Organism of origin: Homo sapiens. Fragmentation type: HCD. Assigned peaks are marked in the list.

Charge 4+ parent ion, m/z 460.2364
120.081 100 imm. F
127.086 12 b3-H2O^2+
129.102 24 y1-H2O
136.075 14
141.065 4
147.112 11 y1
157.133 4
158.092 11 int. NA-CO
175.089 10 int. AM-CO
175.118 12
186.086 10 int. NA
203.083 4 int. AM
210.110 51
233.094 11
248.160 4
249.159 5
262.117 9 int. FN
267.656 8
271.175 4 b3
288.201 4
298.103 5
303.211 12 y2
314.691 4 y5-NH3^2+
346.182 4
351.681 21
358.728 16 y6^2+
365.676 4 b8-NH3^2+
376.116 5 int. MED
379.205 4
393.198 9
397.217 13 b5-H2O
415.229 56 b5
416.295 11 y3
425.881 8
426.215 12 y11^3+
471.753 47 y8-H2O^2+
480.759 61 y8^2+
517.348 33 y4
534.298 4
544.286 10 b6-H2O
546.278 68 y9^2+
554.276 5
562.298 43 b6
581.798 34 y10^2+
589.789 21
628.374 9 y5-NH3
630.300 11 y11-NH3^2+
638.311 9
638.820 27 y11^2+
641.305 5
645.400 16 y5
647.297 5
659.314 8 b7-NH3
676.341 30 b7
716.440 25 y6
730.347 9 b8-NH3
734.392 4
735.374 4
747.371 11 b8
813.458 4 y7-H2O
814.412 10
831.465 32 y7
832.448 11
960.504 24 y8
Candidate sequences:
1. KAASGFNAMEDAQTLRK - 99%
Monoisotopic mass: 1836.9152 Da
Error: +0.7 ppm
Share of listed intensity explained: 77%
Bond coverage: 13 of 16
Taxon: Homo sapiens